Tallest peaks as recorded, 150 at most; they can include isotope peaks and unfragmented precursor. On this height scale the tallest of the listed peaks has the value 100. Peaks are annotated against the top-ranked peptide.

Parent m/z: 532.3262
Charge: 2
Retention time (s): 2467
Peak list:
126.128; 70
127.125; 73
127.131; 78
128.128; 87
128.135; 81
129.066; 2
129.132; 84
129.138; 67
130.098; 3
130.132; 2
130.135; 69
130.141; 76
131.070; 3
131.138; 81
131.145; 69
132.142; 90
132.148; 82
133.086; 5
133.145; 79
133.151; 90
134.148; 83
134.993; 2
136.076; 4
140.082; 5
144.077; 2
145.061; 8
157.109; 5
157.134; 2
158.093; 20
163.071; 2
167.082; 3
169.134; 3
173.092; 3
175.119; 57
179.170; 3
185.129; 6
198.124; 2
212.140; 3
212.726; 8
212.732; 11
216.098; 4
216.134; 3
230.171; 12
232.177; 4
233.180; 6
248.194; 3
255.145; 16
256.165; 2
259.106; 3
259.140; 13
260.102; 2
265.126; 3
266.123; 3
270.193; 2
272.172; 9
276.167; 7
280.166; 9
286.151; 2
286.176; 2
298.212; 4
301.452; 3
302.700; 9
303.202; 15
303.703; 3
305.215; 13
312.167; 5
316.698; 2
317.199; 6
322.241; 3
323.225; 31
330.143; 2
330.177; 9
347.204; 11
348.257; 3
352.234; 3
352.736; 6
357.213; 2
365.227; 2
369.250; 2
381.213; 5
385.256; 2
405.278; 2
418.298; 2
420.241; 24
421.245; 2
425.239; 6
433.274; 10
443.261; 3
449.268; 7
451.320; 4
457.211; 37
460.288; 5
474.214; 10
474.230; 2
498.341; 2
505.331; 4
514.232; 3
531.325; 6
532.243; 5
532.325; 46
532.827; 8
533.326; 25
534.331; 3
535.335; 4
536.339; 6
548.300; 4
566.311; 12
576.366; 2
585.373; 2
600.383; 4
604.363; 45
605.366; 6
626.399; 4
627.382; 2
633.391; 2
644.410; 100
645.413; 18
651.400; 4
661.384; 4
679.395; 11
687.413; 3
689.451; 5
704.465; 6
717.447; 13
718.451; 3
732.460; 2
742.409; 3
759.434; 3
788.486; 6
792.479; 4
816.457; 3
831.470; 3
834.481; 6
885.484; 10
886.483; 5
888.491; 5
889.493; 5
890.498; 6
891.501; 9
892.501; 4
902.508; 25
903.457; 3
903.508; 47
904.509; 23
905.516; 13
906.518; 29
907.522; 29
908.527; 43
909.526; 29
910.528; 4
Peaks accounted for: 175.119 [y1], 276.167 [y2], 347.204 [y3], 460.288 [y4], 644.410 [y6], 420.241 [b1], 604.363 [b3], 717.447 [b4], 788.486 [b5], 157.109 [y1-H2O], 158.093 [y1-NH3], 259.140 [y2-NH3], 330.177 [y3-NH3], 443.261 [y4-NH3], 626.399 [y6-H2O], 627.382 [y6-NH3], 505.331 [a2], 576.366 [a3], 689.451 [a4], 532.325 [prec^2], 256.165 [int AIA], 286.176 [int IAT], 298.212 [int IAI], 357.213 [int AIAT], 369.250 [int IAIA], 305.215 [tag ion], 126.128 [reporter ion], 127.125 [reporter ion], 127.131 [reporter ion], 128.128 [reporter ion], 128.135 [reporter ion], 129.132 [reporter ion], 129.138 [reporter ion], 130.132 [reporter ion], 130.135 [reporter ion], 130.141 [reporter ion], 131.138 [reporter ion], 131.145 [reporter ion], 132.142 [reporter ion], 132.148 [reporter ion], 133.145 [reporter ion], 133.151 [reporter ion], 134.148 [reporter ion], 421.245 [b1 M+1], 532.827 [prec^2 M+1], 605.366 [b3 M+1], 645.413 [y6 M+1], 718.451 [b4 M+1]
Peptide matches:
1) (tmtpro)-DIAIATR: 90%
Chemical formula: C40[13C]7H83N11[15N]2O14
Monoisotopic mass: 1062.6358 Da
Precursor mass error: +1.9 ppm
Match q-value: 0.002
Protein: ATPase family AAA domain-containing protein 3A (Atad3a, Q925I1)
Measured neutral mass: 1062.638 Da

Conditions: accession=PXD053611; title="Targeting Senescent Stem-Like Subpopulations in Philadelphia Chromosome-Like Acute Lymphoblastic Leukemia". This one is from Mus musculus. Sample details: run type: fraction series; material: leukemia cells from xenograft; health: CRLF2-rearranged Ph-like B-cell acute lymphoblastic leukemia; treatment: ruxolitinib in vivo; extract: TiO2 phosphopeptide enrichment; mixed channels: ruxolitinib 0, 3, 7, 28, 56 days in two xenograft models; fraction: 17. Enzyme: trypsin. Recorded with HCD fragmentation (instrument: Q Exactive HF).